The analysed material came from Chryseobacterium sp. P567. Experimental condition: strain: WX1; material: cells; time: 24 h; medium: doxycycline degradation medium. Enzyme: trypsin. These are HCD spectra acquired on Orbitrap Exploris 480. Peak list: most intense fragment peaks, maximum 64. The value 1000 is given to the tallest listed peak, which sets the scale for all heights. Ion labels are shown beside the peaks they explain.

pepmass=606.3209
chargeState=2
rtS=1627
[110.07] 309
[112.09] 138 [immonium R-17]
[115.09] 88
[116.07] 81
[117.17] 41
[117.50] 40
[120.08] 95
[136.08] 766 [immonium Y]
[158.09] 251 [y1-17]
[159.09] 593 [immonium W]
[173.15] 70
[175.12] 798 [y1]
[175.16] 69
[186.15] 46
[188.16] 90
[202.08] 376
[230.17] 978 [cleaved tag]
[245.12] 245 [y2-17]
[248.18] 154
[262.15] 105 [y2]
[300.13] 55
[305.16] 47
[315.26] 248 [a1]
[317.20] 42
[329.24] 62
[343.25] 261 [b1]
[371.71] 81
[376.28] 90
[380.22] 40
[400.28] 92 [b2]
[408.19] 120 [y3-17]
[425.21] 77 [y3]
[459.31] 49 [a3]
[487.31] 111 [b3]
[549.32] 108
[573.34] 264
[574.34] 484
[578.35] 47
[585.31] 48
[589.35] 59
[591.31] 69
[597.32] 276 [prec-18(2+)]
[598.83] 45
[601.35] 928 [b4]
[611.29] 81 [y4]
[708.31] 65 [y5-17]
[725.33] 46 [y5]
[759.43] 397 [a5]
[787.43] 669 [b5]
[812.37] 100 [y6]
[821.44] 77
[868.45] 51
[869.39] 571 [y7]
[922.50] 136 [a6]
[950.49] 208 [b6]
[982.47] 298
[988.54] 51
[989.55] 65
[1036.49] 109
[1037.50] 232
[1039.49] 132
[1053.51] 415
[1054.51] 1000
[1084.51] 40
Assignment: [TMT6plex]-LGSNWYSR
Estimated probability: 0.99
PTMs: a TMT 6/10/11-plex tag on the N-terminus; Elemental formula: C52[13C]4H83N14[15N]O15; Calculated mass: 1210.6298 Da; Precursor mass error: -2.1 ppm; Intensity explained: 60%; Measured neutral mass: 1210.627 Da; Residues whose order the peaks leave open: none